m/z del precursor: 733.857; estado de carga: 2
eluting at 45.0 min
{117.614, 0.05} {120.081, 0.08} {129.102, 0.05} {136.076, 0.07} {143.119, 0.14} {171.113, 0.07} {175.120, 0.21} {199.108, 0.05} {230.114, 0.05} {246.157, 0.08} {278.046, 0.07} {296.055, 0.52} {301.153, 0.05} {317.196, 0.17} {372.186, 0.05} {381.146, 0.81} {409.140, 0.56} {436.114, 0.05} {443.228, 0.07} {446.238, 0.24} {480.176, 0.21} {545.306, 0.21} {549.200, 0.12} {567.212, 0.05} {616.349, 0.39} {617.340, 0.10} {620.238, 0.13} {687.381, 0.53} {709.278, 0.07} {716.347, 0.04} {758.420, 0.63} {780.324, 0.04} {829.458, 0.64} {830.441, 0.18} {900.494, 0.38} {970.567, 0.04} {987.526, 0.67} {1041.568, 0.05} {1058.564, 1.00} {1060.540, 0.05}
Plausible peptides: {"C(+47.98)SGIASAAAAAVEAAR": "highly likely, 85%"}
Calculated mass: 1465.6831 Da
Bonds covered: 13 of 15
Species: Homo sapiens
Measured neutral mass: 1465.699 Da
Explained peaks:
ion	m/z
y12	1058.564
a4	381.146
y11	987.526
y9	829.458
y8	758.420
b4	409.140
y7	687.381
b3	296.055
y6	616.349
y10	900.494
y4	446.238
y1	175.120
b5	480.176
y5	545.306
y3	317.196
GI-CO internal	143.119
b7-H2O	620.238
b6-H2O	549.200
y2	246.157
GI internal	171.113
b8	709.278
b3-H2O	278.046
ASAA internal	301.153
ASA internal	230.114
b6	567.212
b9	780.324

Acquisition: Species: Homo sapiens. Proteins were proteolysed with trypsin. Which instrument and fragmentation? Q Exactive HF and HCD.